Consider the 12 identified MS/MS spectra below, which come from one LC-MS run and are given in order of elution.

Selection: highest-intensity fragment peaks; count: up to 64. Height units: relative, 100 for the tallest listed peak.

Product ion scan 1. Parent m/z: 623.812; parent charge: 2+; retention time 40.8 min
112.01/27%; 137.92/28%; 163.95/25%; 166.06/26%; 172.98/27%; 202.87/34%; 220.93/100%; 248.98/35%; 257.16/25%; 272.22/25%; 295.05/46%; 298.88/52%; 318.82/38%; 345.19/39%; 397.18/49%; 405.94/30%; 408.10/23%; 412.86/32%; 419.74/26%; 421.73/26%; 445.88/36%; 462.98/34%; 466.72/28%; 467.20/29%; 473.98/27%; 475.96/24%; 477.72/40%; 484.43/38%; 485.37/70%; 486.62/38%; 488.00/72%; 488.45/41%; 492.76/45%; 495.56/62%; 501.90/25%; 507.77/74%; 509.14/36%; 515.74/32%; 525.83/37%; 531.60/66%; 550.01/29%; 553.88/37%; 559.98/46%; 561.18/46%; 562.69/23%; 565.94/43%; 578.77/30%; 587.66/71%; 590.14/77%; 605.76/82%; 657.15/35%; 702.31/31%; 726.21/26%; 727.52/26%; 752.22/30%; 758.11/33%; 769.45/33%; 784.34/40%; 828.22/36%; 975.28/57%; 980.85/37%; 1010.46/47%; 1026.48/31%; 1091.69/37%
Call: SAIFTHSEAQR
Confidence in the match: high
Marked peaks:
b3	272.22
y7-H2O++	405.94
y8++	488.45
y5	590.14
b6	657.15
b7-H2O	726.21
y6	727.52
y7	828.22
y8	975.28

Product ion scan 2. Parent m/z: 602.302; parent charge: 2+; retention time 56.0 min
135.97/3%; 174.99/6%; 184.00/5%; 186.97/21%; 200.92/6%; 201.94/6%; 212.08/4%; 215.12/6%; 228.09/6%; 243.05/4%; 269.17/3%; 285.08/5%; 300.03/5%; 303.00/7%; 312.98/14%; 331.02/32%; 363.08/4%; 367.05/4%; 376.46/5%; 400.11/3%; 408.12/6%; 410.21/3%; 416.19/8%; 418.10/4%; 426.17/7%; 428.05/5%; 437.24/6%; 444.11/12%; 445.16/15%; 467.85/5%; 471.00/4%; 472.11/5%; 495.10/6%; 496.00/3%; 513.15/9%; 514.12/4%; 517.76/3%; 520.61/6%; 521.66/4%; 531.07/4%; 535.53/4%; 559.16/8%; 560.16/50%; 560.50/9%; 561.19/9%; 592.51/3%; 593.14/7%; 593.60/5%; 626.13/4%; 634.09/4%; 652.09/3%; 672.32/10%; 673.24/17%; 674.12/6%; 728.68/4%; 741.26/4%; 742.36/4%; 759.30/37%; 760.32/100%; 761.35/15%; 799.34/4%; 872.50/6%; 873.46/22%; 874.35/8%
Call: SAEVGTVDQAAR
Confidence in the match: high
Marked peaks:
y1	174.99
y2-H2O	228.09
a5	416.19
b5-H2O	426.17
b5	444.11
y4	445.16
y11++	559.16
y5	560.16
b8-H2O	741.26
b8	759.30
y7	760.32
y7 13C	761.35
y8-H2O	799.34

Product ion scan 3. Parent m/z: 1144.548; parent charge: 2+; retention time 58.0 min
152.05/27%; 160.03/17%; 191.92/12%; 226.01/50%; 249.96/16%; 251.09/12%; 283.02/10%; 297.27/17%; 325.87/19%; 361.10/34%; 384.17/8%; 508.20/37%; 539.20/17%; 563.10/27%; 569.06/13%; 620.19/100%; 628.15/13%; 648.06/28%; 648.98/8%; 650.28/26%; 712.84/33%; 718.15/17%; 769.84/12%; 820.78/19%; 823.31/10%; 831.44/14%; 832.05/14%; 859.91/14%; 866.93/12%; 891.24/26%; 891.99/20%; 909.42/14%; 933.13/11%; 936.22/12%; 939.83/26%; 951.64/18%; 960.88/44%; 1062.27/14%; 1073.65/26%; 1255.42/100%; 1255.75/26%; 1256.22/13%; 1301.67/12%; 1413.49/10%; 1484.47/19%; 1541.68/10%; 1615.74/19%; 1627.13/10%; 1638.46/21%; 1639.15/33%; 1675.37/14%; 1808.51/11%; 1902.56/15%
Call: AAPQPGQPGAASPPASAPDASTDAR
Confidence in the match: high
Marked peaks:
y3	361.10
y6	620.19
y13++	628.15
b7	650.28
y7-NH3	718.15
y8	832.05
y21++	960.88
y23++	1073.65
y13	1255.42
y15	1413.49
y16	1484.47
y17	1541.68
y18	1638.46

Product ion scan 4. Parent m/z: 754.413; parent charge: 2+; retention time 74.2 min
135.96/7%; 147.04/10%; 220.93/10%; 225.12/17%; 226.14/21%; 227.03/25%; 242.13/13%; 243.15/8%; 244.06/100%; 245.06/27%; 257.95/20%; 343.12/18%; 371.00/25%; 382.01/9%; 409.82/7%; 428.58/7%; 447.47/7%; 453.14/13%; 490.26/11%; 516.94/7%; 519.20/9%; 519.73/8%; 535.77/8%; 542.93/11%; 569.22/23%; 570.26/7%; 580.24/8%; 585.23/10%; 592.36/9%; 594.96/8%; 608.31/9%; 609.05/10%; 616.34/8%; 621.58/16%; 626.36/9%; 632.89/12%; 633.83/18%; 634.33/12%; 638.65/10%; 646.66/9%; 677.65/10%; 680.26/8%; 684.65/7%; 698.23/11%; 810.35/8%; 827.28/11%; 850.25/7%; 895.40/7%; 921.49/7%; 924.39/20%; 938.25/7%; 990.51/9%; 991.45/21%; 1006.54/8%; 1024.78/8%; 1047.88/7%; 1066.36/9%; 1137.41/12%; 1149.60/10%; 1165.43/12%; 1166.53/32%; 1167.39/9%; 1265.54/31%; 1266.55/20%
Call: LQEFYKEQVVPK
Confidence in the match: very high
Marked peaks:
imm Y	135.96
y1	147.04
b2-NH3	225.12
y2-H2O	226.14
y2-NH3	227.03
b2	242.13
y2	244.06
y3 or a3	343.12
b3	371.00
a4	490.26
y9++	569.22
b10++	632.89
y10++	633.83
y7-NH3	810.35
y7	827.28
b7-NH3	921.49
b7	938.25
y8	990.51
b8	1066.36
y9	1137.41
b9	1165.43

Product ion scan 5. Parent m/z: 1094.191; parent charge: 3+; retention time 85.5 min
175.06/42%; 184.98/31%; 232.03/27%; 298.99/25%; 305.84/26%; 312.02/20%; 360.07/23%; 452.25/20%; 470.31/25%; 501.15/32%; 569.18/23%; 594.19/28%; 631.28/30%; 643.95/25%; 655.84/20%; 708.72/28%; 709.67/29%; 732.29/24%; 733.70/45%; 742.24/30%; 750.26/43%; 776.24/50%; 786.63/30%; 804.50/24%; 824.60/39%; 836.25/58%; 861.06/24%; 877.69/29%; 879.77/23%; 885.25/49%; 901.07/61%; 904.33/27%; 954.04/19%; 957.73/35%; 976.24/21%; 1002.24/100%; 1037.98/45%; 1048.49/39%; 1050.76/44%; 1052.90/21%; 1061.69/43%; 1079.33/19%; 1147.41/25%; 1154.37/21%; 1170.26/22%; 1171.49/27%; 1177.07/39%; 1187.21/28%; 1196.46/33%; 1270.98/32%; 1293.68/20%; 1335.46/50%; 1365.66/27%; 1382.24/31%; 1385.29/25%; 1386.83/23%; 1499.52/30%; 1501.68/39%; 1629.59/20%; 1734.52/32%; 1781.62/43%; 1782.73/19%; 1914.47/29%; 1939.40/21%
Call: LATSPAAPTSPTVGDDDNAPDTGQPSSVTGGAVAR
Confidence in the match: high
Marked peaks:
y1	175.06
b2	184.98
b5-H2O	452.25
b5	470.31
y11++	501.15
b7-H2O or y13++	594.19
y7	631.28
y16++	750.26
y10	904.33
y20++	957.73
y28++	1335.46
y16	1499.52
b19	1781.62
b19 13C	1782.73

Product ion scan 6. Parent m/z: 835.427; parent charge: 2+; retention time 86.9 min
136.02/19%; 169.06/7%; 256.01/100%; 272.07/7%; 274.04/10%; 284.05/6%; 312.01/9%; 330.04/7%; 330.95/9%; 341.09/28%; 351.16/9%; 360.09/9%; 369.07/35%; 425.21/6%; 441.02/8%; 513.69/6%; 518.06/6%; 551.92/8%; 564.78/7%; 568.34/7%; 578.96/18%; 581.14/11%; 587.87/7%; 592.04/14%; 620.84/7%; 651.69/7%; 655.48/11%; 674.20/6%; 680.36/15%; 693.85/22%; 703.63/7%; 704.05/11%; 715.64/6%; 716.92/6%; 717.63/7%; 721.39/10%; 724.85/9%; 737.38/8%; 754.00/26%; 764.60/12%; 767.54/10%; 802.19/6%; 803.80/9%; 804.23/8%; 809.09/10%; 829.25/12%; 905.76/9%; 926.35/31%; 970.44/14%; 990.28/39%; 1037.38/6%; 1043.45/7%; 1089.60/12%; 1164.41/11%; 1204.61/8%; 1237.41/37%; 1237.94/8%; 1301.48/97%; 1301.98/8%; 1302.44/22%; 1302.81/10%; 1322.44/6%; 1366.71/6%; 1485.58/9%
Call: SPALPDVPTM[+15.9949]QEAGLK
Confidence in the match: high
Marked peaks:
b3	256.01
a4	341.09
b4-H2O	351.16
b4	369.07
b6	581.14
y12++	651.69
b7	680.36
y9	990.28
y10	1089.60
y11	1204.61
y12	1301.48
y14	1485.58

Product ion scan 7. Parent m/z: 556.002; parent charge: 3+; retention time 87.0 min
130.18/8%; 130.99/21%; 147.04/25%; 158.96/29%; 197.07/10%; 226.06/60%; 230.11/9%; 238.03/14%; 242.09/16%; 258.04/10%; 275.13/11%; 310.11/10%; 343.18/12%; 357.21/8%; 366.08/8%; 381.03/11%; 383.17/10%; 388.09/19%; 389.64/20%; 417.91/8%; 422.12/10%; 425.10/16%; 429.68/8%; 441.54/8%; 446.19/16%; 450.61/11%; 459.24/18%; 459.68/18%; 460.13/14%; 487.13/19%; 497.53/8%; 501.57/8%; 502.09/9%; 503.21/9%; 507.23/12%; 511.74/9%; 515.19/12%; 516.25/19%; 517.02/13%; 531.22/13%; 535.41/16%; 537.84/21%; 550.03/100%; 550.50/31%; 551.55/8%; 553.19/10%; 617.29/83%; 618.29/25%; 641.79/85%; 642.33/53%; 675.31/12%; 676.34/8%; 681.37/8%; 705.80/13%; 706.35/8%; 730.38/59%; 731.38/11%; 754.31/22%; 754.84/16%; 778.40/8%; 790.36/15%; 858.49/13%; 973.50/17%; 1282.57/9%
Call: GTPKPVIDKLSAALQK
Confidence in the match: very high
Marked peaks:
a2	130.99
y1	147.04
b2	158.96
y4++	230.11
b3-H2O	238.03
y2-NH3	258.04
y2	275.13
y3	388.09
y8++	429.68
y4	459.24
b9-H2O++	459.68
y9++	487.13
b10-H2O++	516.25
p-H2O+++	550.03
y6	617.29
y6 13C	618.29
y12++	641.79
b7-H2O	675.31
y13++	705.80
y7	730.38
y7 13C	731.38
y14++	754.31
b8-H2O	790.36
y8	858.49
y9	973.50
y12	1282.57

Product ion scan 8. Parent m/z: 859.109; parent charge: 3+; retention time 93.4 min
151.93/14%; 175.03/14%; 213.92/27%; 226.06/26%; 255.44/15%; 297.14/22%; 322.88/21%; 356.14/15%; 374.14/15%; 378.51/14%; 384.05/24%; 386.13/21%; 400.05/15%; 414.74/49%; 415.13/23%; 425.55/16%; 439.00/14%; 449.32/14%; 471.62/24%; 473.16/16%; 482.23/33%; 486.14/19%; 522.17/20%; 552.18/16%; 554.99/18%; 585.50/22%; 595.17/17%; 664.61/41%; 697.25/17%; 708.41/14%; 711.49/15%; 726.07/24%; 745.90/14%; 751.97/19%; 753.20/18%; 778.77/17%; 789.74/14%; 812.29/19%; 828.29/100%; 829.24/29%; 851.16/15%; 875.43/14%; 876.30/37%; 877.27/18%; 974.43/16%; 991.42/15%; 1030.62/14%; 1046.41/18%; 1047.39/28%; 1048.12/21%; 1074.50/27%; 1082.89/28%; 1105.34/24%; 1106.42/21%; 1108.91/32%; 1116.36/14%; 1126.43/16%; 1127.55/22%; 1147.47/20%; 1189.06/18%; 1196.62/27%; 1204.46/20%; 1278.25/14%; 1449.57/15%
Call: NAPQAPQIQSGDEIGAGLPEEVKAR
Confidence in the match: high
Marked peaks:
y1	175.03
y3-H2O	356.14
y3	374.14
y7++	414.74
y4	473.16
b5	482.23
b16++	789.74
y7	828.29
y7 13C	829.24
y11	1126.43
y22++	1147.47
b14	1449.57

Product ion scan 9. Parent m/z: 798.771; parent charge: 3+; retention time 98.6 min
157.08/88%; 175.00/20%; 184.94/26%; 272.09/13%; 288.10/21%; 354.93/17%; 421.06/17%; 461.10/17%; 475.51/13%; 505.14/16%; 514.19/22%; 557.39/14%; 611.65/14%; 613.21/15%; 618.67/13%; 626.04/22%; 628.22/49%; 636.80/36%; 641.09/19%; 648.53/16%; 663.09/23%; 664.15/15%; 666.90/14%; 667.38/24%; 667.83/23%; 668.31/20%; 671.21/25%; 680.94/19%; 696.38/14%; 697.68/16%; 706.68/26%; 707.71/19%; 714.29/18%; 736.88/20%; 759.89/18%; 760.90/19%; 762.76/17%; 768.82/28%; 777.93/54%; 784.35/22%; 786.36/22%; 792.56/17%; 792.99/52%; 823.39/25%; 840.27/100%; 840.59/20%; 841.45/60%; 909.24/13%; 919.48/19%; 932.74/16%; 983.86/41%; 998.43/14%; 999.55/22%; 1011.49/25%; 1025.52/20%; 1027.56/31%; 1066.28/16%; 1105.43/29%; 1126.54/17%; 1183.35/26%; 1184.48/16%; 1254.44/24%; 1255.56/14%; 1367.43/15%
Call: AISSAKLDKLIAGTGQPDNPELR
Confidence in the match: very high
Marked peaks:
a2	157.08
y1	175.00
b2	184.94
b3	272.09
y2	288.10
y4	514.19
y12-H2O++	618.67
y5	628.22
b7	671.21
b15++	714.29
b16-H2O++	768.82
b16++	777.93
b8	786.36
p-H2O+++	792.99
y7	840.27
b10	1027.56
y21++	1105.43
y10	1126.54
y11	1183.35
y11 13C	1184.48
y12	1254.44
y12 13C	1255.56
y13	1367.43

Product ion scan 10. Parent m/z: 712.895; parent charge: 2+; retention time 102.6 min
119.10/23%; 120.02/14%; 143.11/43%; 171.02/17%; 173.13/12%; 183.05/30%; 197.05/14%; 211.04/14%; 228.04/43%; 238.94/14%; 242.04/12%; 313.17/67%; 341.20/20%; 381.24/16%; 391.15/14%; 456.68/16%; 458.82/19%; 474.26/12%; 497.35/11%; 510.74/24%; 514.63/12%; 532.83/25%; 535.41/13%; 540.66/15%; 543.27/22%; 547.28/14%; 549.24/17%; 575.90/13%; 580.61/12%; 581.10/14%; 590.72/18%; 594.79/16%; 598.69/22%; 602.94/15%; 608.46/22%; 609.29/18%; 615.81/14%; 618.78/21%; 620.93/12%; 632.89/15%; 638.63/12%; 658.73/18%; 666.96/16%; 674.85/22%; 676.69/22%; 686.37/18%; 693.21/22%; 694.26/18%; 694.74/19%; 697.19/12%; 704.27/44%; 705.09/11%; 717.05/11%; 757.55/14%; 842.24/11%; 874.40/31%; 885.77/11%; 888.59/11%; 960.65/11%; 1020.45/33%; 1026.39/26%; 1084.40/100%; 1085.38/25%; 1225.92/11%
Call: VAGIPIGLPTDM[+15.9949]PK
Confidence in the match: very high
Marked peaks:
a2	143.11
b2	171.02
b3	228.04
a4	313.17
b4	341.20
y3	391.15
b7	608.46
y6	704.27
y6 13C	705.09
y8	874.40
y10	1084.40
y10 13C	1085.38

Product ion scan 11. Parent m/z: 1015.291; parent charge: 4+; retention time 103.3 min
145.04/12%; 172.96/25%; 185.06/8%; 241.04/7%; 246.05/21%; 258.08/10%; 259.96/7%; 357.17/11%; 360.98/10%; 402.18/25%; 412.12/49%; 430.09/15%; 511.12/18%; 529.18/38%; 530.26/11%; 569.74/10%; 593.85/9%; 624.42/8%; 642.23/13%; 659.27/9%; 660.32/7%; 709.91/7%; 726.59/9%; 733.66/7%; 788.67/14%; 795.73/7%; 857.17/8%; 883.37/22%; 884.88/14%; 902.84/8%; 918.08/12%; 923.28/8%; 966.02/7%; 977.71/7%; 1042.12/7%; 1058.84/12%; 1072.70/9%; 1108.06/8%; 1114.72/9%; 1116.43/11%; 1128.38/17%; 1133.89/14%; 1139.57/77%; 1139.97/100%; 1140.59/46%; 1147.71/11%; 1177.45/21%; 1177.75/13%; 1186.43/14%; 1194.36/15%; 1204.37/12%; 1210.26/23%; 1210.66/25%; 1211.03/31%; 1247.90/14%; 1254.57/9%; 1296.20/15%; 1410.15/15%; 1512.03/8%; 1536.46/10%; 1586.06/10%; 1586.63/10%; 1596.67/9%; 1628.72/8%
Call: TASGIVIPDNAAEKPDQGEVLAIGPGKKDDKGNNIALDVK
Confidence in the match: high
Marked peaks:
a2	145.04
b2	172.96
y2	246.05
b3	259.96
y3	360.98
b5-H2O	412.12
b5	430.09
b6	529.18
b6 13C	530.26
y11++	593.85
b7	642.23
b18++	883.37
y17++	884.88
y33+++	1139.97
y22++	1147.71
y34+++	1177.45
y11	1186.43
y35+++	1210.26
y36+++	1247.90
y38+++	1296.20
y27++	1410.15
b32++	1586.63
y15-H2O	1596.67

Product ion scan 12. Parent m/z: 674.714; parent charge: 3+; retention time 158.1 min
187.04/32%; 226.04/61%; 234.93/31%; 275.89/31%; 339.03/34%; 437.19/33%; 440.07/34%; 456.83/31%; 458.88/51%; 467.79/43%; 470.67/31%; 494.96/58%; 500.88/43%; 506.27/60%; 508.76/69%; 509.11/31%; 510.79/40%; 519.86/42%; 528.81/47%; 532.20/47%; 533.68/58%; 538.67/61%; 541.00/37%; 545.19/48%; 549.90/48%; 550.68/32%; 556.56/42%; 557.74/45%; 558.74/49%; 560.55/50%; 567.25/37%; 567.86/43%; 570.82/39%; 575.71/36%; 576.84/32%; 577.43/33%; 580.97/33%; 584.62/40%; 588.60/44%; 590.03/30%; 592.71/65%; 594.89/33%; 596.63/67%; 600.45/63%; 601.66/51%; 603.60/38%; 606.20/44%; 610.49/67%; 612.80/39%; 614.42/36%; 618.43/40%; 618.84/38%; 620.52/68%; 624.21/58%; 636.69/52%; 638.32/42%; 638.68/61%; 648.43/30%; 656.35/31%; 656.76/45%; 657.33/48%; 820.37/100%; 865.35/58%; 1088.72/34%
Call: [-17.0265]-QKAEALPVPQLSAFDALLK
Confidence in the match: high
Marked peaks:
b4	440.07
b6	624.21
b8	820.37

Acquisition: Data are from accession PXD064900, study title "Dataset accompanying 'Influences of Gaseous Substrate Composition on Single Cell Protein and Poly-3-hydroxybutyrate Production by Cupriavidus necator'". Sample source (organism): Cupriavidus necator H16. Cell lysis and trypsin digestion by pressure cycling; nanoLC 240 min on Ultimate 3000 with Orbitrap Fusion Lumos, data-dependent OT-IT acquisition; label-free quantification in Proteome Discoverer. Recorded for this sample: strain: H16 (ATCC 17699); material: cell pellet; medium: defined minimal medium DSM 55 modified. Protease used: trypsin. Run on Orbitrap Fusion Lumos. Fragment tolerance: 0.5 m/z.